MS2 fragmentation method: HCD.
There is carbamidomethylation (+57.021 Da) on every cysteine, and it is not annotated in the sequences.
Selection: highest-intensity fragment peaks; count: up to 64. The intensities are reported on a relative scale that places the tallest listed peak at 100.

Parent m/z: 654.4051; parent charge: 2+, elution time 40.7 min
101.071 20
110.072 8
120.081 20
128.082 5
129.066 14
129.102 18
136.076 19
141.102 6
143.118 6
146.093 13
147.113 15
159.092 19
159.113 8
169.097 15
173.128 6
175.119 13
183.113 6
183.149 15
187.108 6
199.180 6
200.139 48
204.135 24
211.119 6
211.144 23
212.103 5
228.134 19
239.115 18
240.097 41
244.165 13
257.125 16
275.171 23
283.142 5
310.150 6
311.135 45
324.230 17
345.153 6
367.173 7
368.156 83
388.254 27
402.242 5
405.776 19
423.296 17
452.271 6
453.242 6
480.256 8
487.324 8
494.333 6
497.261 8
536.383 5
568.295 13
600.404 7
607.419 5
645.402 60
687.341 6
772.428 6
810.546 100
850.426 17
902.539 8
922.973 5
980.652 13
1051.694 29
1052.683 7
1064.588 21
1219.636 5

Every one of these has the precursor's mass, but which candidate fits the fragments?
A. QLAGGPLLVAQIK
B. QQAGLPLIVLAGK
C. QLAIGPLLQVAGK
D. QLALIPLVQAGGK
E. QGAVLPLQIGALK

Option B: QQAGLPLIVLAGK. b and y ions matched: 2 for A, 11 for B, 3 for C, 2 for D and 4 for E.

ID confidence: near certain
Peak labels: 147.113 y(1), 204.135 y(2), 275.171 y(3), 388.254 y(4), 487.324 y(5), 600.404 y(6), 810.546 y(8), 405.776 y(8)++, 980.652 y(10), 1051.694 y(11), 257.125 b(2), 129.102 y(1)-H2O, 187.108 y(2)-NH3, 239.115 b(2)-H2O, 240.097 b(2)-NH3, 310.150 b(3)-H2O, 311.135 b(3)-NH3, 367.173 b(4)-H2O, 368.156 b(4)-NH3, 480.256 b(5)-H2O, 902.539 b(9)-H2O, 101.071 a(1), 645.402 precursor-H2O++, 129.066 int AG, 183.149 int LP-CO, 211.144 int LP, 324.230 int LPL, 423.296 int PLIV, 536.383 int PLIVL, 607.419 int PLIVLA